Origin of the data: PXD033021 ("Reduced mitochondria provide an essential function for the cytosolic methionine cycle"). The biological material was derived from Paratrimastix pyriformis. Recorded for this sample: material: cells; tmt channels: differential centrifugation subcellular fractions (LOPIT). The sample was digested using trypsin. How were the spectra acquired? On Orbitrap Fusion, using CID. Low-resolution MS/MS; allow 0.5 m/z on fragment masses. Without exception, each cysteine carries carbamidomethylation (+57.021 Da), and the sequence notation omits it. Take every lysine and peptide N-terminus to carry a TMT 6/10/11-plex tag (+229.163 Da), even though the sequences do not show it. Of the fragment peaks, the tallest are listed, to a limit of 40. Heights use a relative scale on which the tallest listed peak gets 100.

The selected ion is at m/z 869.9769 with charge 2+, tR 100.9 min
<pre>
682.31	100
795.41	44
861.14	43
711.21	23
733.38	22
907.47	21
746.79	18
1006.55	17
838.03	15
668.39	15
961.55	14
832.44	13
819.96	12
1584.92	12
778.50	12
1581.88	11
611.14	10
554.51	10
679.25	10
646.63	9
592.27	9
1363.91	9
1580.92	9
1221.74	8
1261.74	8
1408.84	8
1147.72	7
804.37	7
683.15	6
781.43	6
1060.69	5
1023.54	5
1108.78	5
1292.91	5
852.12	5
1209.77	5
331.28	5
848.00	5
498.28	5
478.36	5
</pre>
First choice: TFNSVEVKPEM
Confidence: 0.99
Alternative assignments: none
Mods: only the fixed ones
Chemical formula: C72[13C]8H129N15[15N]2O23S
Calculated monoisotopic mass: 1737.9377 Da
Share of listed intensity explained: 63%
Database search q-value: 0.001
Protein: 40S ribosomal protein S15-3 (PAPYR_5395, A0ABQ8UHZ8)
Protein's organism: Paratrimastix pyriformis
Specificity: one end was not made by the enzyme
Residues the ladder does not order: P9-E10
Fragment annotation:
- 331.28: b1
- 478.36: b2
- 592.27: b3
- 679.25: b4
- 682.31: b8++
- 733.38: y4
- 778.50: b5
- 795.41: b10++
- 832.44: y5
- 861.14: precursor-H2O++
- 907.47: b6
- 961.55: y6
- 1006.55: b7
- 1060.69: y7
- 1147.72: y8
- 1261.74: y9
- 1363.91: b8
- 1408.84: y10